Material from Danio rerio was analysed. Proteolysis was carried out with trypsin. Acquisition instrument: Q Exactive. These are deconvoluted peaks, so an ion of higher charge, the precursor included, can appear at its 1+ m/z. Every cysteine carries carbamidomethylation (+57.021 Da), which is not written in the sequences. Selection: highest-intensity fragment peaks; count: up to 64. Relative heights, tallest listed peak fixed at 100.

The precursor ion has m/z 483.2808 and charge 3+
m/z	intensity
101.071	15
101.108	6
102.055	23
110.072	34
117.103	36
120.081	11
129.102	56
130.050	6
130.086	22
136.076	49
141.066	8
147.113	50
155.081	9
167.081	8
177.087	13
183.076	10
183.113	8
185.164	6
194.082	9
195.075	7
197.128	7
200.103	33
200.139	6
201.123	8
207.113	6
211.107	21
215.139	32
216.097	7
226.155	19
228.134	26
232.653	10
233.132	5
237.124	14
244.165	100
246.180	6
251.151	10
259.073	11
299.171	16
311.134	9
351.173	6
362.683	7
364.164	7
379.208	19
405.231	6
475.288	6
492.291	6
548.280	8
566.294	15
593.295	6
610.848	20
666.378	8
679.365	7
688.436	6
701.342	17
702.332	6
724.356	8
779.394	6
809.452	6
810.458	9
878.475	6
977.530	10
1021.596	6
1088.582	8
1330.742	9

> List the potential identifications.
VQAQVIHETVVPK
Estimated probability: 99%

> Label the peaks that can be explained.
y1 = 147.113, y2 = 244.165, y7 = 809.452, y7^2+ = 405.231, y9 = 1021.596, y11^2+ = 610.848, b2 = 228.134, b3 = 299.171, y1-18 = 129.102, y1-17 = 130.086, y2-18 = 226.155, y12-18 = 1330.742, b2-17 = 211.107, b10-17 = 1088.582, a2 = 200.139, Imm-Q = 101.071, Imm-K = 101.108, Imm-E = 102.055, Imm-H = 110.072

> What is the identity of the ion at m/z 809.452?
Ion y7 is the peak at m/z 809.452: the last 7 residues (HETVVPK), charge 1+.

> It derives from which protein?
Splicing factor 3A subunit 1 isoform X1 (sf3a1, A0AC58G8E2), residues 118 to 130.

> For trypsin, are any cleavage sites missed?
The peptide contains none.

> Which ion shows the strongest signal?
m/z 244.165 is identified as y2, representing the last 2 residues (PK), charge 1+.